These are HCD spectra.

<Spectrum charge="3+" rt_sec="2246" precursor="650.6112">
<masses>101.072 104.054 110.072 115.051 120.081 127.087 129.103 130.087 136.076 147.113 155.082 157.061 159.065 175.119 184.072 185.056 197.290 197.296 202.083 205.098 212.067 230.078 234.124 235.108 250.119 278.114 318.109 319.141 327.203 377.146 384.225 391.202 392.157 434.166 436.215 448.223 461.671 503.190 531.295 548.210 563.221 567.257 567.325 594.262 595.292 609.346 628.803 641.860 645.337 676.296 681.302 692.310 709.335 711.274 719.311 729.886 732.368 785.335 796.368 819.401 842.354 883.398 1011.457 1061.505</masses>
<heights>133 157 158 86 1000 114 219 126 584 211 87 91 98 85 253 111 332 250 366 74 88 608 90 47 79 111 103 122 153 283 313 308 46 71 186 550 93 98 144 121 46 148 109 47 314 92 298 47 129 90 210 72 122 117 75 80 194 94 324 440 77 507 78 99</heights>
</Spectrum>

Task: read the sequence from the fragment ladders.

For precursor m/z 650.6112 and charge 3+: neutral mass 1948.812 Da.

y series, C-terminal residue first, counted from water plus a proton (19.018):
y1 147.113: +128.095 = K
y3 391.202: +244.089 = a gap that fits D + E, or M(+15.99) + P (order open)
y4 448.223: +57.021 = G
y5 595.292: +147.069 = F
y6 709.335: +114.043 = N
y7 796.368: +87.033 = S
y8 883.398: +87.030 = S
y9 1011.457: +128.059 = Q
MH+ exceeds the last y ion by 938.36, corresponding to a stretch that the mass alone does not identify

Start at 1.007 (a proton) and follow the b series from the N-terminus:
b2 230.078: +229.071 = a gap that fits D + N (order open)
b3 377.146: +147.068 = F
b4 434.166: +57.020 = G
b5 548.210: +114.044 = N
b6 711.274: +163.064 = Y

b 711.274 plus y 1011.457 differs from the neutral mass plus two protons by 228.10 = a gap that fits D + L/I, or E + V, or M + P, or N + N (order open)

From these steps alone: {229.071}FGNY{228.10}QSSNFG{244.089}K.

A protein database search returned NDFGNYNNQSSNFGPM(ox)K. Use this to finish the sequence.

229.071 Da is ND, whose residues add up to 229.070.
228.10 Da is NN, whose residues add up to 228.086.
244.089 Da is PM(ox), whose residues add up to 244.088.
Peptide mass: 1948.801 Da (calculated).

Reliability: 99%
Identified fragments: {"imm(Q)": 101.072, "imm(M)": 104.054, "imm(F)": 120.081, "int(GP-CO)": 127.087, "y1-H2O": 129.103, "y1-NH3": 130.087, "imm(Y)": 136.076, "y1": 147.113, "int(GP)": 155.082, "a2": 202.083, "int(FG)": 205.098, "b2-H2O": 212.067, "b2": 230.078, "int(NY-CO)": 250.119, "int(NY)": 278.114, "int(FGN)": 319.141, "y3-CH4SO": 327.203, "b3": 377.146, "y4-CH4SO": 384.225, "y3": 391.202, "int(NYN)": 392.157, "b4": 434.166, "y4": 448.223, "y5-CH4SO": 531.295, "b5": 548.210, "y5": 595.292, "y6-CH4SO": 645.337, "y6-NH3": 692.310, "y6": 709.335, "b6": 711.274, "y7-CH4SO": 732.368, "y7": 796.368, "y8-CH4SO": 819.401, "y8": 883.398, "y9": 1011.457, "y10-CH4SO": 1061.505}